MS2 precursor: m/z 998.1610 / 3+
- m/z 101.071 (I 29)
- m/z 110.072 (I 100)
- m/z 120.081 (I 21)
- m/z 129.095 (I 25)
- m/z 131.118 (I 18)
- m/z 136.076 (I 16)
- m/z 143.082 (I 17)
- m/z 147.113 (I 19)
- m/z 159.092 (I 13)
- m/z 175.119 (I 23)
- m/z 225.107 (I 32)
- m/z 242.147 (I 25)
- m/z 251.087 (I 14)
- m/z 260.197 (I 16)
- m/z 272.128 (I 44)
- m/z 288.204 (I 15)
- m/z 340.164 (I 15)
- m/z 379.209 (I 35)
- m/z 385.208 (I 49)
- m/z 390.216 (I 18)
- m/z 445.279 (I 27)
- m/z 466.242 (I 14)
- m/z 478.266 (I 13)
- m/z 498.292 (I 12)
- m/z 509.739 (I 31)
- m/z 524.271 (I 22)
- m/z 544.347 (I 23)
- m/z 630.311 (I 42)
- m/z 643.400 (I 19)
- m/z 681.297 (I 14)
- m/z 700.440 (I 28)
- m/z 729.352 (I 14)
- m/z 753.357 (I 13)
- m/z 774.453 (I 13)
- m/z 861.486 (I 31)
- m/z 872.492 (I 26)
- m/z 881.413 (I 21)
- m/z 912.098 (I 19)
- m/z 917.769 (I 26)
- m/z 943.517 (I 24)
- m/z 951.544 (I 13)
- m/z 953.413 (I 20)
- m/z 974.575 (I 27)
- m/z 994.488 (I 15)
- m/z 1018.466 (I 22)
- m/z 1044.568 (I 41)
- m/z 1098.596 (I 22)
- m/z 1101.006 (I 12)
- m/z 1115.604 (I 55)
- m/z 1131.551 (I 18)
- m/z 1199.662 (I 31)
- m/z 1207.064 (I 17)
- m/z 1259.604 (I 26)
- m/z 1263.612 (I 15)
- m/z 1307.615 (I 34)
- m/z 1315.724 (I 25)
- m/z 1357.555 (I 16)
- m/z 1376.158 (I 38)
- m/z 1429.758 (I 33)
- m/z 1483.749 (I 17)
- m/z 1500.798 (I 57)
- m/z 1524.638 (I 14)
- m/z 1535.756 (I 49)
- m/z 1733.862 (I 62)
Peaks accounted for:
y1+ +K: 147.113
y2+ +L: 260.197
y4+ +GQ: 445.279
y5+ +V: 544.347
y7+ +MV: 774.453
y8+ +S: 861.486
y9+ +L: 974.575
y14+: 1535.756
y16+ +PT: 1733.862
y24++: 1307.615
y25++ +H: 1376.158
b2+ +IQ: 242.147
b3+ +H: 379.209
b4+ +S: 466.242
b9+: 994.488
b10+ +H: 1131.551
b11+ +Q: 1259.604
b11++: 630.311
b13++ +PT: 729.352
b17++: 953.413
b4-NH3++: 225.107
b20-H2O++: 1101.006
immonium Q: 101.071
immonium H: 110.072
Proposed sequence: IQHSITAQDHQPTPDSC[Methylthio]ILSMVVGQLK (prob. 99%)
PTMs: methylthio (MMTS) blocking on C17
Precursor error: -0.2 ppm
Explained intensity: 44%
Bond coverage: 15 of 26
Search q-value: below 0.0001
Precursor neutral mass: 2991.461 Da
Stretches of unproven order: I1-Q2, I5-D9, P12-T13, P14-C17, M21-V22, G24-Q25

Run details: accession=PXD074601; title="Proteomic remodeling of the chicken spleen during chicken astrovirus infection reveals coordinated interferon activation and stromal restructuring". This one is from Gallus gallus. Sample details: strain: specific-pathogen-free White Leghorn; material: spleen; time: 4 days post-infection. Cleavage enzyme: trypsin. These spectra were measured on Q Exactive.